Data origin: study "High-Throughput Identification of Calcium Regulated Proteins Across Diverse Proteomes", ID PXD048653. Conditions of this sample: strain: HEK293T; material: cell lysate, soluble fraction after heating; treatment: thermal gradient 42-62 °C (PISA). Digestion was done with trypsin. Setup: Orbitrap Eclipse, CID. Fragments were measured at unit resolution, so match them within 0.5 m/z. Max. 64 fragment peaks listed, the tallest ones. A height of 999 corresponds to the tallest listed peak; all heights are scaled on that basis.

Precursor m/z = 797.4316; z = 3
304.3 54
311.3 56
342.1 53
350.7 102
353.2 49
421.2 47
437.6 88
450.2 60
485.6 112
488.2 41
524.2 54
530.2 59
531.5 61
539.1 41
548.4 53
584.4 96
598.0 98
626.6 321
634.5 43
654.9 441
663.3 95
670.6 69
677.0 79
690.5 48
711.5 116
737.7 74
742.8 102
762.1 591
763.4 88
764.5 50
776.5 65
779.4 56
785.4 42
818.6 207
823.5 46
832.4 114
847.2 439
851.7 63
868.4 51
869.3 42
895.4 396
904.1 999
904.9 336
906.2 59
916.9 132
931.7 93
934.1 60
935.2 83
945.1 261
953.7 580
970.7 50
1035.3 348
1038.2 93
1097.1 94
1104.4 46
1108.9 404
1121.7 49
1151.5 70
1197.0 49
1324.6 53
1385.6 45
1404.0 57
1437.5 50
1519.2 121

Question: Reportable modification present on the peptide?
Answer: Yes, record a TMTpro tag on K14 and carbamidomethylation on C15.

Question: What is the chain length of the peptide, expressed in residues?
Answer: It has 19 residues.

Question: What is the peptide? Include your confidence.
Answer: SSFYVNGLTLGGQK[TMTpro]C[Carbamidomethyl]SVIR
How sure: firm

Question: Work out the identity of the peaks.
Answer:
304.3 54 b3-H2O+
311.3 56 ?
342.1 53 ?
350.7 102 ?
353.2 49 ?
421.2 47 ?
437.6 88 ?
450.2 60 ?
485.6 112 b9++
488.2 41 ?
524.2 54 ?
530.2 59 ?
531.5 61 ?
539.1 41 ?
548.4 53 ?
584.4 96 b5+
598.0 98 y7++
626.6 321 y8++
634.5 43 y5+
654.9 441 y9++
663.3 95 b13++
670.6 69 ?
677.0 79 ?
690.5 48 y16+++
711.5 116 y10++
737.7 74 ?
742.8 102 ?
762.1 591 y11++
763.4 88 ?
764.5 50 ?
776.5 65 ?
779.4 56 ?
785.4 42 ?
818.6 207 y12++
823.5 46 ?
832.4 114 ?
847.2 439 y13++
851.7 63 ?
868.4 51 b8+
869.3 42 ?
895.4 396 ?
904.1 999 y14++
904.9 336 ?
906.2 59 ?
916.9 132 ?
931.7 93 ?
934.1 60 ?
935.2 83 ?
945.1 261 ?
953.7 580 y15++
970.7 50 ?
1035.3 348 y16++
1038.2 93 ?
1097.1 94 ?
1104.4 46 ?
1108.9 404 y17++ or b18++
1121.7 49 ?
1151.5 70 ?
1197.0 49 ?
1324.6 53 b13+
1385.6 45 ?
1404.0 57 ?
1437.5 50 ?
1519.2 121 ?

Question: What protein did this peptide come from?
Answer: Profilin-1 (PFN1, P07737), residues 57 to 75.

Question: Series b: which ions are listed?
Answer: b5, b8, b9 and b13.